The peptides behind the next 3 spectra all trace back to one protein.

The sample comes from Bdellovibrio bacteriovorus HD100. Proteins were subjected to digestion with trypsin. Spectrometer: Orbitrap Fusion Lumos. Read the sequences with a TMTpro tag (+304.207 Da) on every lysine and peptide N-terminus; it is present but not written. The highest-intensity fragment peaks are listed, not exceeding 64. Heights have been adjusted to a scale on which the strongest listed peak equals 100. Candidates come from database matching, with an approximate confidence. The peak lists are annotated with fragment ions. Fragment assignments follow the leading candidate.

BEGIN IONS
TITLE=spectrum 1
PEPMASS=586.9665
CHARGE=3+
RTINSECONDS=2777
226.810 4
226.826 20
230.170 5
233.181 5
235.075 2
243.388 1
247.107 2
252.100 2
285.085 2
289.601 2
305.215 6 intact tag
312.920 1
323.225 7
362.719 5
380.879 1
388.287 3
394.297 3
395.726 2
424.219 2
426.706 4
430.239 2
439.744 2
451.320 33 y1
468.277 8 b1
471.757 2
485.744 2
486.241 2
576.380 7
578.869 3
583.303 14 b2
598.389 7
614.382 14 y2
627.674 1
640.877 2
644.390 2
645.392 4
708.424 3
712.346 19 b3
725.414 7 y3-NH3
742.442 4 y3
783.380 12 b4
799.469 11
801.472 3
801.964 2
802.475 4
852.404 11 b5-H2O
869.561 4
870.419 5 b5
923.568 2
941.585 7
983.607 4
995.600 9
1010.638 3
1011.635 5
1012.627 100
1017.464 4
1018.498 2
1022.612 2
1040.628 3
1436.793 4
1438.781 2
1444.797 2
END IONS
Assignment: YDEASM(ox)QYK, confident

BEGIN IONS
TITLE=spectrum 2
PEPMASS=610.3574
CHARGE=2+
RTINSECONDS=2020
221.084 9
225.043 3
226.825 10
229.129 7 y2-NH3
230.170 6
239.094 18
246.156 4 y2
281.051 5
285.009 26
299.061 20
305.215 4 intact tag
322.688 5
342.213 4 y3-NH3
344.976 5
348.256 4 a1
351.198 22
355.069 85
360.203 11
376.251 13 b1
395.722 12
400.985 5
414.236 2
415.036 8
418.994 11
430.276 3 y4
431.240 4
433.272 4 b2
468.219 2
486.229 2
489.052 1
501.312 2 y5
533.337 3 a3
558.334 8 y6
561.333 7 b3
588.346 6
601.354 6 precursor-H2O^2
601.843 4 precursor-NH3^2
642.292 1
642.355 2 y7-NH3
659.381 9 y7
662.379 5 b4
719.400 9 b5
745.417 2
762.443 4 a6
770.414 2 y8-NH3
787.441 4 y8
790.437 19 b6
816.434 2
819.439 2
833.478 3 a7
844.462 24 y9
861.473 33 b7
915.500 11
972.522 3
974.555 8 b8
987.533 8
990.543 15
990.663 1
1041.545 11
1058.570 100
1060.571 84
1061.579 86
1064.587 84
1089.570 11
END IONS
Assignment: AGQTGAAIAR, confident

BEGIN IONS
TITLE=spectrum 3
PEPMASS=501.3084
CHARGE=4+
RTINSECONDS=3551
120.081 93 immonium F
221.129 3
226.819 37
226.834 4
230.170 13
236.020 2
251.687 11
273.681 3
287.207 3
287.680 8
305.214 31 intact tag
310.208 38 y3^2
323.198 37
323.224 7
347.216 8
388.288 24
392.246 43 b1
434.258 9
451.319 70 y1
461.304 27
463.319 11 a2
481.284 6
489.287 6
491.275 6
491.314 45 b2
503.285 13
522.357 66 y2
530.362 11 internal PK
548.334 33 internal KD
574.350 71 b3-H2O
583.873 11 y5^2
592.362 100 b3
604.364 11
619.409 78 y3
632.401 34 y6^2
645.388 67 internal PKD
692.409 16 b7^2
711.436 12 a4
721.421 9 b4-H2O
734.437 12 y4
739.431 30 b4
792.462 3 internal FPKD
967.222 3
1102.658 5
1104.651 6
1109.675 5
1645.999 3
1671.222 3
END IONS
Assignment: SVTFPKDPAK, confident

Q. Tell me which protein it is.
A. Adventurous gliding motility protein U (B9G79_14345, A0A1Z3NB59).

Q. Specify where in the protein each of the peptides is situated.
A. YDEASMQYK (510-518), AGQTGAAIAR (835-844), SVTFPKDPAK (922-931).

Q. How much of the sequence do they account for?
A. They cover 29 of 1066 residues (3%).